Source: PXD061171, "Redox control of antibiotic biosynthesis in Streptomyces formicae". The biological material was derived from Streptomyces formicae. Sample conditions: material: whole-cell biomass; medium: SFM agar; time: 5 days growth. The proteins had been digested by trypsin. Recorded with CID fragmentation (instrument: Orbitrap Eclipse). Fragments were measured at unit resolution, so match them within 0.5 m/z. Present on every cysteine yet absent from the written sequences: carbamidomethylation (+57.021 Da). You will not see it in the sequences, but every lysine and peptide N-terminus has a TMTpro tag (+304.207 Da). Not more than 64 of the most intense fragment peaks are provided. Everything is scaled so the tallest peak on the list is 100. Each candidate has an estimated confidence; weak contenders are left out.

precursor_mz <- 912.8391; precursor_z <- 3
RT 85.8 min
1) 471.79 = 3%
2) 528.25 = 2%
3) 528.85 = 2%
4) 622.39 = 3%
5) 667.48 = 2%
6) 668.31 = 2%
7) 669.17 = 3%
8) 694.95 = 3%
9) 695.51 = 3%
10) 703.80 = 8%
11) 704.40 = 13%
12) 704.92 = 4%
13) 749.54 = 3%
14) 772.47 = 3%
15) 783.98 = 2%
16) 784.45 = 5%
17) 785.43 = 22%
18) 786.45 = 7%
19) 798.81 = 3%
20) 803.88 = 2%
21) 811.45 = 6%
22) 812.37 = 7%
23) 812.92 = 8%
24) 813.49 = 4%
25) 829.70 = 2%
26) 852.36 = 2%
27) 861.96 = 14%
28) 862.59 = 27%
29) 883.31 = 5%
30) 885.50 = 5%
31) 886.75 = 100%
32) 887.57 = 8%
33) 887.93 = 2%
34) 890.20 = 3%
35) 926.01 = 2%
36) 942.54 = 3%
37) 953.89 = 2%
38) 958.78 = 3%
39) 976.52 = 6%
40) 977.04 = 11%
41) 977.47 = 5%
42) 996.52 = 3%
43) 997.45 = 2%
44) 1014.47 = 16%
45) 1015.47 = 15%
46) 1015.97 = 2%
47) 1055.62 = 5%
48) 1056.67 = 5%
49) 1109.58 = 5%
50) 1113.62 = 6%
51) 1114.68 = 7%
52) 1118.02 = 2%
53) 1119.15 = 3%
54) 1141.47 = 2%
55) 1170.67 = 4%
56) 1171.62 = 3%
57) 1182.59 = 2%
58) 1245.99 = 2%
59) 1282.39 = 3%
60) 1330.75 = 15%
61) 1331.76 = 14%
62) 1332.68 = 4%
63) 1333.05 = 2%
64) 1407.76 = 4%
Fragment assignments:
* 785.43 = y8
* 1014.47 = y11
* 1113.62 = y12
* 703.80 = y15^2
* 772.47 = b5
* 885.50 = b6
* 942.54 = b7
* 1055.62 = b8
* 1170.67 = b9
* 1330.75 = b10
* 861.96 = b14^2
* 926.01 = b16^2
* 977.04 = b17^2
* 996.52 = y11-18
* 786.45 = y8+i
* 997.45 = y11-18+i
* 1171.62 = b9+i
* 1331.76 = b10+i
Best candidate: PAVTVLGIDCPPVVGATPSVQAGAR
Certainty: 0.90
PTMs: only the fixed ones
Calculated monoisotopic mass: 2735.4965 Da
Error: -0.4 ppm
Organism: Streptomyces formicae
Neutral mass: 2735.495 Da
Stretches of unproven order: P1-V5, P11-V13, G15-A16, P18-R25